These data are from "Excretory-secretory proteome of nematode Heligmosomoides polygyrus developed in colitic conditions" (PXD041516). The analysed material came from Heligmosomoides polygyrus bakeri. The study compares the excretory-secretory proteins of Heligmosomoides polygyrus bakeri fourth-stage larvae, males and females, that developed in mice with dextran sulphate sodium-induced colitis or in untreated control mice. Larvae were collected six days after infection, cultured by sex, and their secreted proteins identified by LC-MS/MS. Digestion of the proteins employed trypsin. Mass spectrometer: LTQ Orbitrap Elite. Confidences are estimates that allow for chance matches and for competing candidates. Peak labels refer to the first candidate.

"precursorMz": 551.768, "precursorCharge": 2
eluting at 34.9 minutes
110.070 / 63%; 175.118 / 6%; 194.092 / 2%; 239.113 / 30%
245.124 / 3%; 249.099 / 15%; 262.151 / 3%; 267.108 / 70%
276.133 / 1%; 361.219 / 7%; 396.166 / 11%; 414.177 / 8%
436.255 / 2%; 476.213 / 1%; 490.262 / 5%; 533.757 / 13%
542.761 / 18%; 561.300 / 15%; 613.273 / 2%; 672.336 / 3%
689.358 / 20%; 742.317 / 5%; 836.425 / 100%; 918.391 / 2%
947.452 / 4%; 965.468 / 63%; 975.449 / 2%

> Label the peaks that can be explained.
175.118 y1 +R; 262.151 y2 +S; 361.219 y3 +V; 490.262 y4 +E; 561.300 y5 +A; 689.358 y6 +Q; 836.425 y7 +F; 965.468 y8 +E; 267.108 b2 +HE; 414.177 b3 +F; 613.273 b5 +QA; 742.317 b6 +E; 245.124 y2-NH3; 672.336 y6-NH3; 947.452 y8-H2O; 249.099 b2-H2O; 396.166 b3-H2O; 239.113 a2; 542.761 precursor-H2O^2; 276.133 int FQ; 476.213 int EFQA; 110.070 immonium H

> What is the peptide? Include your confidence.
HEFQAEVSR
P(correct): 99%

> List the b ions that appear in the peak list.
b2, b3, b5 and b6.